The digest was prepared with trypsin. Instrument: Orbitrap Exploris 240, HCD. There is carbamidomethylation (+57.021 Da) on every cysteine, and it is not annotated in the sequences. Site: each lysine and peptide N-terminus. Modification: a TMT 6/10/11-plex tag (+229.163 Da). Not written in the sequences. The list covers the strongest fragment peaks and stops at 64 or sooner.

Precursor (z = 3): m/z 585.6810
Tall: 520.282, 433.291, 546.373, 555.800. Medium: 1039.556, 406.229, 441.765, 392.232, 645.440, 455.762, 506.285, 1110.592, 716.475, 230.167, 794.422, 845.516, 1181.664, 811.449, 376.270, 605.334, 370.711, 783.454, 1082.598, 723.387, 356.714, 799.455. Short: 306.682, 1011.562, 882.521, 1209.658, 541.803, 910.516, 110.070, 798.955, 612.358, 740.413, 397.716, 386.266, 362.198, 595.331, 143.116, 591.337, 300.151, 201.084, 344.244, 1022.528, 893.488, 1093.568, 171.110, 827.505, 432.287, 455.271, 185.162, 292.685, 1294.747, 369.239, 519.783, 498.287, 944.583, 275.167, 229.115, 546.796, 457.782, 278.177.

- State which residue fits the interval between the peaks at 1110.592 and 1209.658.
  Gap 99.066: valine (V), residue mass 99.068.

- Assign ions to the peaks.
  376.270: y1 +K, 433.291: y2 +G, 546.373: y3 +L, 645.440: y4 +V, 716.475: y5 +A, 845.516: y6 +E, 944.583: y7 +V, 386.266: b1 +R, 612.358: b3 +PE, 306.682: b3^2, 740.413: b4 +Q, 370.711: b4^2, 811.449: b5 +A, 406.229: b5^2, 910.516: b6 +V, 455.762: b6^2, 1039.556: b7 +E, 520.282: b7^2, 1110.592: b8 +A, 555.800: b8^2, 1209.658: b9 +V, 605.334: b9^2, 827.505: y6-H2O, 595.331: b3-NH3, 723.387: b4-NH3, 362.198: b4-NH3^2, 794.422: b5-NH3, 397.716: b5-NH3^2, 893.488: b6-NH3, 1022.528: b7-NH3, 1093.568: b8-NH3, 546.796: b8-H2O^2, 783.454: a5, 882.521: a6, 1011.562: a7, 1082.598: a8, 1181.664: a9, 143.116: int(AV-CO), 171.110: int(AV), 201.084: int(EA), 229.115: int(VE), 300.151: int(AVE), 230.167: cleaved tag

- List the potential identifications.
  1. RPEQAVEAVLGK (firm)

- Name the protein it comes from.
  Lethal(2) giant larvae protein homolog 1 (Llgl1, Q80Y17), residues 768 to 779.

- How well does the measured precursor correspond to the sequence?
  The calculated m/z equals 585.6891; accordingly, the error equals -13.9 ppm.

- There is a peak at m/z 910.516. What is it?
  The peak at m/z 910.516 belongs to b6, i.e. the first 6 residues (RPEQAV), charge 1+.